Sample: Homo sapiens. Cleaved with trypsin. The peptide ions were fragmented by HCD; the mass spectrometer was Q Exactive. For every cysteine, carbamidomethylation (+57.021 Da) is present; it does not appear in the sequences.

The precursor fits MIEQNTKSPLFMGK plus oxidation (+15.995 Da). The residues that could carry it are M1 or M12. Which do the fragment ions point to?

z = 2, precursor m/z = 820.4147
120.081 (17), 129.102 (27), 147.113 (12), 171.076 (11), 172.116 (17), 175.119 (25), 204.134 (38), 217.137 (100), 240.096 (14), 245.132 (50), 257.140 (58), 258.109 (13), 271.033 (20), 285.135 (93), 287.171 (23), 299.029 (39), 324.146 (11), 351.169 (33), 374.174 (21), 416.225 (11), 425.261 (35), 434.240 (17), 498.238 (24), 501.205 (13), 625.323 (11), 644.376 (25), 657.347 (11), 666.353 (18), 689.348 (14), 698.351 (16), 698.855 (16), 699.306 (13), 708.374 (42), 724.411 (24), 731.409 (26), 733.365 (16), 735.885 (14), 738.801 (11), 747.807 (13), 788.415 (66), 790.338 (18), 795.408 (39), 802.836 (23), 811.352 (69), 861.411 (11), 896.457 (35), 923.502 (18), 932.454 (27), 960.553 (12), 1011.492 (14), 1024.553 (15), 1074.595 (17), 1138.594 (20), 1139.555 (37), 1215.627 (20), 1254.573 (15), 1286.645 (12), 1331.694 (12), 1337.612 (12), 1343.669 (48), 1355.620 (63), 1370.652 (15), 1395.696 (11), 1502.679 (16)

Looking at b2 at 245.132, y6 at 708.374 and y7 at 795.408, the match is with M12, not with M1. It sits on M12: MIEQNTKSPLFM(ox)GK.

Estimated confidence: 99%
Ions assigned:
- 120.081: imm(F)
- 129.102: y1-H2O
- 147.113: y1
- 204.134: y2
- 217.137: a2
- 245.132: b2
- 287.171: y3-CH4SO
- 351.169: y3
- 374.174: b3
- 434.240: y4-CH4SO
- 498.238: y4
- 644.376: y6-CH4SO
- 666.353: y12-CH4SO²⁺
- 689.348: y12-H2O²⁺
- 698.351: y12²⁺
- 698.855: y12²⁺+i
- 708.374: y6
- 731.409: y7-CH4SO
- 788.415: precursor-CH4SO²⁺
- 795.408: y7
- 923.502: y8
- 932.454: b8
- 960.553: y9-CH4SO
- 1011.492: b9-H2O
- 1024.553: y9
- 1074.595: y10-CH4SO
- 1138.594: y10
- 1331.694: y12-CH4SO
- 1395.696: y12